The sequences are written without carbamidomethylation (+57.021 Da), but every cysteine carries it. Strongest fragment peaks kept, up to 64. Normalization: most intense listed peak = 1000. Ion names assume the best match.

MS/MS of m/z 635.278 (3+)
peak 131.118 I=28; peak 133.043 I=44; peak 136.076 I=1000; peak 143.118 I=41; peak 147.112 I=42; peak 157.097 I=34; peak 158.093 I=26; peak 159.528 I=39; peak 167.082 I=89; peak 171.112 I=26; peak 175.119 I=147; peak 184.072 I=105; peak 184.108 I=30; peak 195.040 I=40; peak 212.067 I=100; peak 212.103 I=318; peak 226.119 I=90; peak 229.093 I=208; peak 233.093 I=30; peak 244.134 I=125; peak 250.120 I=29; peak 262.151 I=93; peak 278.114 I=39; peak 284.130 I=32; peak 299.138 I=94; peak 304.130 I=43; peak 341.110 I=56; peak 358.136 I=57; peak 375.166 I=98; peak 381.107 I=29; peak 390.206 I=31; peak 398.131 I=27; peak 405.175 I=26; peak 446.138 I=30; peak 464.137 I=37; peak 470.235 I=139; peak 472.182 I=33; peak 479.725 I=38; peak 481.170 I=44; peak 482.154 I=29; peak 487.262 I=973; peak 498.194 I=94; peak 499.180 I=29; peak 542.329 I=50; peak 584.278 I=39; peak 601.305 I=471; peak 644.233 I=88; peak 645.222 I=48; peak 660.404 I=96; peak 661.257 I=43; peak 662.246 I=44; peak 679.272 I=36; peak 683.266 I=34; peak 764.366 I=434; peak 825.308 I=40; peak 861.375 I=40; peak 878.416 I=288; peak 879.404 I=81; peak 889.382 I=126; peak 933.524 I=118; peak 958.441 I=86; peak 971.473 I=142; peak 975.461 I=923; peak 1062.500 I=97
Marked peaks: 136.076 is immonium Y, 158.093 is y1-NH3, 175.119 is y1, 184.108 is int(PN-CO), 212.067 is b2-NH3, 212.103 is int(PN), 226.119 is int(PQ), 229.093 is b2, 244.134 is y4 2+, 250.120 is int(NY-CO), 262.151 is y2, 278.114 is int(NY), 341.110 is b3-NH3, 358.136 is b3, 375.166 is int(PNY), 390.206 is y3, 398.131 is b4-NH3, 470.235 is y4-NH3, 479.725 is y8-NH3 2+, 487.262 is y4, 498.194 is b5-H2O, 499.180 is b5-NH3, 584.278 is y5-NH3, 601.305 is y5, 661.257 is b6-H2O, 662.246 is b6-NH3, 679.272 is b6, 764.366 is y6, 825.308 is b7-NH3, 878.416 is y7, 958.441 is y8-NH3, 975.461 is y8, 1062.500 is y9
Sequence: NNEGTYYSPNYNPQSR (prob. 99%)
Theoretical neutral mass: 1902.8133 Da | Share of listed intensity explained: 78% | Precursor neutral mass: 1902.812 Da | Order taken from the database: G4-Y6

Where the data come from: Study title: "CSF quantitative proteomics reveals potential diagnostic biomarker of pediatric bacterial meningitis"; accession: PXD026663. The sample was obtained from Homo sapiens. The sample: material: cerebrospinal fluid. The digesting enzyme was trypsin. Analysis was carried out on Q Exactive. Multiply charged fragments may be listed at their singly charged m/z, since the data were charge-deconvoluted.